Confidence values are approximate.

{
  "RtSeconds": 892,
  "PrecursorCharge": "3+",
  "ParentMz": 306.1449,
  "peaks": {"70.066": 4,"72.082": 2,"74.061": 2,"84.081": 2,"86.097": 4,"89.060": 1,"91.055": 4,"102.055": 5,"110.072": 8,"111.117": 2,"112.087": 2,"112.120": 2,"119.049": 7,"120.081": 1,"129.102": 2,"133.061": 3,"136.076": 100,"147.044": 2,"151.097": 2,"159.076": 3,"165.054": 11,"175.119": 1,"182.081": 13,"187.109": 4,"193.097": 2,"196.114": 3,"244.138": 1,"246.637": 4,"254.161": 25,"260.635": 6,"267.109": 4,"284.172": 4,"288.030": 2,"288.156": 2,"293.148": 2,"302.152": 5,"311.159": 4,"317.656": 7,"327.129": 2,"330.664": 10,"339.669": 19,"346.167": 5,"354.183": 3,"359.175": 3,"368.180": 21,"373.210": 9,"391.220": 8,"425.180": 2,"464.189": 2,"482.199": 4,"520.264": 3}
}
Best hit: RPHETGGY
Estimated probability: 90%
Molecular formula: C39H57N13O13
Protein: Fibronectin (FN1, P02751)
Organism: Homo sapiens
Observed mass: 915.413 Da
Residues the ladder does not order: R1-P2
Peak labels: {"136.076": "imm Y", "254.161": "b2", "368.180": "b7 2+", "339.669": "b6 2+", "182.081": "y1", "330.664": "b6-H2O 2+", "373.210": "b3-H2O", "391.220": "b3", "110.072": "imm H", "260.635": "b4 2+", "102.055": "imm E", "302.152": "b5-H2O 2+", "70.066": "imm P", "311.159": "b5 2+", "187.109": "b3-H2O 2+", "267.109": "int HE", "520.264": "b4", "359.175": "b7-H2O 2+", "196.114": "b3 2+", "159.076": "int TG", "74.061": "imm T", "425.180": "int HETG", "112.087": "imm R-NH3"}

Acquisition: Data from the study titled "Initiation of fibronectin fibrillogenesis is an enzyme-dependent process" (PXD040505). Derived from Homo sapiens. Protease for the digest: trypsin. The experiment used HCD for fragmentation.